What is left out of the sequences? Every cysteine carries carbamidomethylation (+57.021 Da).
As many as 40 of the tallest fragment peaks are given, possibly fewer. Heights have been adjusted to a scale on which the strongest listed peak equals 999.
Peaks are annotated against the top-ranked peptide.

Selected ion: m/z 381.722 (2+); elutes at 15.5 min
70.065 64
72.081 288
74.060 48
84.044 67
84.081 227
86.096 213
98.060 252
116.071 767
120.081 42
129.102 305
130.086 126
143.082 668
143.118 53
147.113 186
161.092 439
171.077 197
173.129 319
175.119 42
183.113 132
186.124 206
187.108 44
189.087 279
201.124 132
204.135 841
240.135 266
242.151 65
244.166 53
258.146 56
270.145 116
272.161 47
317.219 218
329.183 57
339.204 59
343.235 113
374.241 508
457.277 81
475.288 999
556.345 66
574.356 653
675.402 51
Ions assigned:
147.11	y1 +K
204.14	y2 +G
317.22	y3 +L
374.24	y4 +G
475.29	y5 +T
574.36	y6 +V
675.40	y7 +T
189.09	b2 +ST
129.10	y1-H2O
130.09	y1-NH3
186.12	y2-H2O
187.11	y2-NH3
457.28	y5-H2O
556.35	y6-H2O
171.08	b2-H2O
270.15	b3-H2O
161.09	a2
173.13	internal TV-CO
183.11	internal TV-H2O
201.12	internal TV
240.14	internal VTG-H2O
258.15	internal VTG
272.16	internal TGL
329.18	internal TGLG
72.08	immonium V
74.06	immonium T
84.08	immonium K-NH3
86.10	immonium L/I
Proposed peptide: STVTGLGK 99%
Monoisotopic mass: 761.4283 Da
Explained intensity: 76%
Source protein: MAR-binding filament-like protein 1-1 (KIW84_074473, A0A9D4ZZZ5)
Organism: Pisum sativum
Precursor neutral mass: 761.429 Da
Residues the ladder does not order: none

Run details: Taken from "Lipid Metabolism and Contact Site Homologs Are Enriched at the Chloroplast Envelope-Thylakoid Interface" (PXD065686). The material is from Lathyrus oleraceus. Digestion enzyme: trypsin. Run on Orbitrap Eclipse.